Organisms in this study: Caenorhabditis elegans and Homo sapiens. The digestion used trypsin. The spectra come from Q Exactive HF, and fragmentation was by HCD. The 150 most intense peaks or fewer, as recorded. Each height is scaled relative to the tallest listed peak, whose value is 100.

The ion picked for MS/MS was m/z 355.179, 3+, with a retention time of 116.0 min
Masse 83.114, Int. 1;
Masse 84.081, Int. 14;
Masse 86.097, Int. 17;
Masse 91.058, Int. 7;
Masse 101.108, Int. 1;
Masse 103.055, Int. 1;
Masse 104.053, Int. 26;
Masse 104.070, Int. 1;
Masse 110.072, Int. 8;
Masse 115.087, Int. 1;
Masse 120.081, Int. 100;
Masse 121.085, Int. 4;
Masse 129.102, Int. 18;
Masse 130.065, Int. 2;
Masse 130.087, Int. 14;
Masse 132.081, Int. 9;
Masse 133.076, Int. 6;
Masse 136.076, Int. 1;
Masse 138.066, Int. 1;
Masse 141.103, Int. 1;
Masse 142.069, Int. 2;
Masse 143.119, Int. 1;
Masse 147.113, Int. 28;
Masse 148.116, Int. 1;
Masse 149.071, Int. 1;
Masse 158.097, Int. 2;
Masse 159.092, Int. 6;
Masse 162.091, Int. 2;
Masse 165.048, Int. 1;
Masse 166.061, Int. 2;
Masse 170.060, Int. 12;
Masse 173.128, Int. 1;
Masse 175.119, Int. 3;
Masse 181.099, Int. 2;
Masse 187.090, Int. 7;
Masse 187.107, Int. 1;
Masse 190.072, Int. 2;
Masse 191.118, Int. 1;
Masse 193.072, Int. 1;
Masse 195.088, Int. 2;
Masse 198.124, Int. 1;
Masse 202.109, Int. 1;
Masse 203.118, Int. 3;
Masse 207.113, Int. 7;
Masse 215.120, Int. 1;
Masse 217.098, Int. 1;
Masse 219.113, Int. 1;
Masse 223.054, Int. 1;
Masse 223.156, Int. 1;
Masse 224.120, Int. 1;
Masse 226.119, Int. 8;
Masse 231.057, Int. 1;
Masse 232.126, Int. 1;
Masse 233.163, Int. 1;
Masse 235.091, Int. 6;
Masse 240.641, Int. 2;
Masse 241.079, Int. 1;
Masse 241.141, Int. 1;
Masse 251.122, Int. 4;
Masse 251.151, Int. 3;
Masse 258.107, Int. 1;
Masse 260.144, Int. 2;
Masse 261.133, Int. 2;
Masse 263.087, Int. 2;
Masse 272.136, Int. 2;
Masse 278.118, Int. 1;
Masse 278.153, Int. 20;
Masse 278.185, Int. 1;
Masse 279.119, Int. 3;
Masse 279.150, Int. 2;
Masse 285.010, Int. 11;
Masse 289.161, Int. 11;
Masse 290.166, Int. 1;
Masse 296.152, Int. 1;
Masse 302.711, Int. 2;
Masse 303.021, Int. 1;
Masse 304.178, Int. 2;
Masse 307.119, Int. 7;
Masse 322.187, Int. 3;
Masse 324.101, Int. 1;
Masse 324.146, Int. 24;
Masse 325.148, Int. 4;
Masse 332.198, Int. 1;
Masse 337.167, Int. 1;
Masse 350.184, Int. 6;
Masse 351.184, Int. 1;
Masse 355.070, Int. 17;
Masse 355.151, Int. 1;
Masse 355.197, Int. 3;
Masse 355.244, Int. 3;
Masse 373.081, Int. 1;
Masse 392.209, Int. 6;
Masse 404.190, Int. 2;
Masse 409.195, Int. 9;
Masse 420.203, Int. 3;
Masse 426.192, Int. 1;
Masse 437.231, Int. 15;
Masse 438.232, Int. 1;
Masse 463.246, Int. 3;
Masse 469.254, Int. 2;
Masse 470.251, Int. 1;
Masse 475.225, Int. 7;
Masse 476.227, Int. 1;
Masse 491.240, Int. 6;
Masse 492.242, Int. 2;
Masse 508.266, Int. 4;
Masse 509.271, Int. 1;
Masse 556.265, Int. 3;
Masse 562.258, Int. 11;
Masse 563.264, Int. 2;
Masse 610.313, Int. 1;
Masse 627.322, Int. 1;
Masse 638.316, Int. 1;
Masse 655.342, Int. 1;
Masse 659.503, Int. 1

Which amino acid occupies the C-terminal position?
Lysine, K.

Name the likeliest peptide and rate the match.
* WHLAFMMK | confident, 99%

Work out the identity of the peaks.
84.08 Imm-K-NH3; 86.10 Imm-L/I; 101.11 Imm-K; 104.05 Imm-M; 110.07 Imm-H; 120.08 Imm-F; 121.09 Imm-F isotope; 129.10 y1-H2O; 130.09 y1-NH3; 147.11 y1; 148.12 y1 isotope; 159.09 Imm-W; 191.12 AF-CO internal; 219.11 AF internal; 223.16 HL-CO internal; 251.12 FM-CO internal; 251.15 HL internal; 260.14 y2-H2O; 263.09 MM internal; 278.15 y2; 279.12 FM internal; 296.15 a2; 322.19 HLA internal; 324.15 b2; 325.15 b2 isotope; 332.20 LAF internal; 409.20 y3; 437.23 b3; 438.23 b3 isotope; 469.25 HLAF internal; 508.27 b4; 509.27 b4 isotope; 556.27 y4; 655.34 b5

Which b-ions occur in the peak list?
b2, b3, b4 and b5.

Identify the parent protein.
CYtochrome P450 family (cyp-14a5, Q27531, Caenorhabditis elegans), residues 309 to 316; the same sequence is also encoded elsewhere (other genes: 2).

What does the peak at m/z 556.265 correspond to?
The ion observed at m/z 556.265 is y4. It represents the last 4 residues (FMMK), charge 1+.

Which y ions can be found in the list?
y1, y2, y3 and y4.